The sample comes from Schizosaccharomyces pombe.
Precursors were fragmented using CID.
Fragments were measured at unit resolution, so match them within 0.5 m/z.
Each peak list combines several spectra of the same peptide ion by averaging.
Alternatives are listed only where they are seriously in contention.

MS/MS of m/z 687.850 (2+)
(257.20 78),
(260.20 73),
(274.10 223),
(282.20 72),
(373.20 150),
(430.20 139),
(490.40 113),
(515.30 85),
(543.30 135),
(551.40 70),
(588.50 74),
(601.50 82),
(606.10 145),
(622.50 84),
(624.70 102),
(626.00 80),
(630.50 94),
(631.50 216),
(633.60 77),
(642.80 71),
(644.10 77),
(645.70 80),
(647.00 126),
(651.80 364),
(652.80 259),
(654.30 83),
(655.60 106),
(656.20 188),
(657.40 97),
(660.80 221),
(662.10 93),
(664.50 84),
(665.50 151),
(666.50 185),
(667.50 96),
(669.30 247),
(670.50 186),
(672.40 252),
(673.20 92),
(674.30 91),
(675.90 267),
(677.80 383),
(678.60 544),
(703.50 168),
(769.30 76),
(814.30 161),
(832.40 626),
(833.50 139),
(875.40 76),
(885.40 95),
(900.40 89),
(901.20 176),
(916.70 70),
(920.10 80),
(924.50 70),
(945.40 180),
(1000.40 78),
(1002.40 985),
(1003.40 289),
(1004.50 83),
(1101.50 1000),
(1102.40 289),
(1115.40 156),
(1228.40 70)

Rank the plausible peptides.
IC[+57.0215]VGIENVDDLK
Reliability: 0.99

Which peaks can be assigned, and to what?
ion	m/z
y2	260.20
b2	274.10
b3	373.20
b4	430.20
y4	490.40
a5	515.30
b5	543.30
y10^2	551.40
y11^2	631.50
b6-H2O	654.30
b6	672.40
parent-H2O^2	678.60
y6	703.50
b7-NH3	769.30
y7-H2O	814.30
y7	832.40
y7 isotope	833.50
b8	885.40
y8	945.40
b9	1000.40
y9	1002.40
y9 isotope	1003.40
y10	1101.50
y10 isotope	1102.40
b10	1115.40
b11	1228.40

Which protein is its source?
Cystathionine beta-lyase (str3, O94350), residues 364 to 375.

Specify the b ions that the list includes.
b2, b3, b4, b5, b6, b8, b9, b10 and b11.

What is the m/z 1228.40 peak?
Ion b11 is the peak at m/z 1228.40: the first 11 residues (ICVGIENVDDL), charge 1+.

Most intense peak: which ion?
Peak m/z 1101.50 -> y10: the last 10 residues (VGIENVDDLK), charge 1+.